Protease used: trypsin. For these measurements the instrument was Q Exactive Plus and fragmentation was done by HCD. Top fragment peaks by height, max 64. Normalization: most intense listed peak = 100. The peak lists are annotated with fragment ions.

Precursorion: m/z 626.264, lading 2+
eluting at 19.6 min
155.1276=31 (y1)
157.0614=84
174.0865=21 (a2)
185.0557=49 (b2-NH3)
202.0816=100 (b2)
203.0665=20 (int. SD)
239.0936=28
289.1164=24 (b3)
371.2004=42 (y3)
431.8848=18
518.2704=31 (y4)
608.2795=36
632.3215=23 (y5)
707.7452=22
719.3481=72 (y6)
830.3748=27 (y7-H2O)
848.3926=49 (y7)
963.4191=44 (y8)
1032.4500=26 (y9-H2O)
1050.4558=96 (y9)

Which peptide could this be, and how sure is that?
SNSDESNFSEK[Label:13C(6)15N(2)]
Certainty: near certain, 99%
Lower-ranked matches: -

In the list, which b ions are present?
b2 and b3.

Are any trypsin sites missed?
None.